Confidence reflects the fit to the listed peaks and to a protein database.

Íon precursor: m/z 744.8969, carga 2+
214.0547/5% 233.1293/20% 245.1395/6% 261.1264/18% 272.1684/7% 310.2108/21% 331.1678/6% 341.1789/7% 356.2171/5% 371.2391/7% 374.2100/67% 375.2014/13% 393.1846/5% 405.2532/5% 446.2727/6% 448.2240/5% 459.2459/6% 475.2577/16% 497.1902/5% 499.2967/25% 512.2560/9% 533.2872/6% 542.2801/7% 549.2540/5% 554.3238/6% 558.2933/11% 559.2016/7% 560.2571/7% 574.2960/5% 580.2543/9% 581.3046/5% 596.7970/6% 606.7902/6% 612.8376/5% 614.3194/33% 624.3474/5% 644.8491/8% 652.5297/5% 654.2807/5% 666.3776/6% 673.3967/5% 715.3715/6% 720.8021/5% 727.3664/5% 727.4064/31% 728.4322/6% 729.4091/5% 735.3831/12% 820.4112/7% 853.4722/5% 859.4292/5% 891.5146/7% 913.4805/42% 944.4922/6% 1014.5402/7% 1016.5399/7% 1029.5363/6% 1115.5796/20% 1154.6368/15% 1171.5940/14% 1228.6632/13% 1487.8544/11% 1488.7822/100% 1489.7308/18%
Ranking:
1. M[+15.9949]LITTWIDQVPR [99%]
Mods: oxidation on M1
Chemical formula: C67H109N17O19S
Precursor mass error: -0.9 ppm
Cleavages seen: 9 of 11
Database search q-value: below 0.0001
Protein's organism: Akkermansia muciniphila
Precursor neutral mass: 1487.779 Da
Residues whose order the peaks leave open: M1-L2, P11-R12
Peaks accounted for: a2+ 233.1293, b2+ 261.1264, y2+ 272.1684, b3-CH4SO+ 310.2108, y3+ 371.2391, b3+ 374.2100, b4+ 475.2577, y4+ 499.2967, y9++ 558.2933, y5+ 614.3194, y6+ 727.4064, y7+ 913.4805, y8+ 1014.5402, y9+ 1115.5796, y10+ 1228.6632, precursor+ 1488.7822

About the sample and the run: Taxon: Akkermansia muciniphila ATCC BAA-835. Proteins were cut into peptides with trypsin. The instrument used was timsTOF Pro.